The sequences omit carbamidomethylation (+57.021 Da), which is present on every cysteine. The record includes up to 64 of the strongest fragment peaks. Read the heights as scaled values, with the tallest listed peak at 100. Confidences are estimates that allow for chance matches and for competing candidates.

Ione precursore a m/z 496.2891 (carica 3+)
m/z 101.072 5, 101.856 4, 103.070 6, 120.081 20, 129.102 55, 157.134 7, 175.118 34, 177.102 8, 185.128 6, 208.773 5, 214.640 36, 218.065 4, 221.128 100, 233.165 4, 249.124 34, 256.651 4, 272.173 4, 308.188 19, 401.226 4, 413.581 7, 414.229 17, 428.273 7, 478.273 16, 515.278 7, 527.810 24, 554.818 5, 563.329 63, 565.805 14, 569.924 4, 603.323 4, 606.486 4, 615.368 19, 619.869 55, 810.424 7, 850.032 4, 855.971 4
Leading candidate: TFLAVKPDGVQRR, 0.99
Mods: none
Precursor mass error: +2.6 ppm
Explained intensity: 71%
Backbone bonds with an ion: 7 of 12
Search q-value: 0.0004
Protein: Nucleoside diphosphate kinase 3 (NME3, Q13232)
Location: 24-36
Residues the ladder does not order: T1-F2, P7-D8, G9-R12
Peak assignments: 175.118 = y1; 615.368 = y5; 308.188 = y5^2+; 414.229 = y7^2+; 478.273 = y8^2+; 527.810 = y9^2+; 563.329 = y10^2+; 619.869 = y11^2+; 413.581 = y11^3+; 249.124 = b2; 810.424 = y7-NH3; 554.818 = y10-NH3^2+; 221.128 = a2; 157.134 = internal LA-CO; 185.128 = internal LA; 101.072 = imm Q; 120.081 = imm F

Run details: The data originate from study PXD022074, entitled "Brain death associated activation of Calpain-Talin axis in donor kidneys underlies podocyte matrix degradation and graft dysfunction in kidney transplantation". The sample comes from Homo sapiens. Recorded for this sample: run type: fraction series; material: kidney cortex biopsy, pooled; fraction: gel slice 21. The enzyme used for digestion was trypsin. The experiment used Q Exactive HF as its mass spectrometer.